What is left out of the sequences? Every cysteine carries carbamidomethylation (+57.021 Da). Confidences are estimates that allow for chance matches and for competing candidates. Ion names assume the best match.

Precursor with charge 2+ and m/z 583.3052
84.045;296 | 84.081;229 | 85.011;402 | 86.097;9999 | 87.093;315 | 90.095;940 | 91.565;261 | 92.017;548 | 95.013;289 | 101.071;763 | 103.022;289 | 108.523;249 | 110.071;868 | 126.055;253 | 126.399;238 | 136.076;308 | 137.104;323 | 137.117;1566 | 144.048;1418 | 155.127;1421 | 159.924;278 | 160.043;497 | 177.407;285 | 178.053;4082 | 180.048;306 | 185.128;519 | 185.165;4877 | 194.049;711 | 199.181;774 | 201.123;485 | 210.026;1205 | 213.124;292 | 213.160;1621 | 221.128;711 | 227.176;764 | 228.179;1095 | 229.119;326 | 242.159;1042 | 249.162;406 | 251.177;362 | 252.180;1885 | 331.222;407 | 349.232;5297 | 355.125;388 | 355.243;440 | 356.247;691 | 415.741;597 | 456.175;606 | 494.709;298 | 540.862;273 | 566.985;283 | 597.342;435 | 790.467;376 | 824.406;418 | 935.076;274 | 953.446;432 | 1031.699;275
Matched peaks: {"imm(E-18)": 84.045, "imm(L/I)": 86.097, "imm(Q)": 101.071, "y1-18": 137.117, "y1": 155.127, "a2": 185.165, "internal-VE-28": 201.123, "b2": 213.160, "internal-VE": 229.119, "y2": 252.180, "y3-18": 331.222, "y3": 349.232, "y7": 824.406, "y8": 953.446}
Proposed peptide: IVEQDTMPPK(+8) 0.98
Mods: a heavy SILAC label on K10
Molecular formula: C44[13C]6H84N10[15N]2O17S
Monoisotopic mass: 1164.5940 Da
Precursor mass error: +1.6 ppm
Bonds covered: 5 of 9
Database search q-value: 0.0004
Neutral mass: 1164.596 Da
Stretches of unproven order: I1-V2, Q4-M7

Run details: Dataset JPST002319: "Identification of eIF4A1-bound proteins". The analysed material came from Homo sapiens. The study identifies proteins bound to the translation initiation factor eIF4A1 in HEK293 cells. Lysates from unlabelled naive cells and heavy-labelled cells expressing SBP-tagged eIF4A1 were subjected to streptavidin pulldown and pooled for a single SILAC LC-MS/MS analysis. Protein cleavage by trypsin. Acquisition instrument: Q Exactive.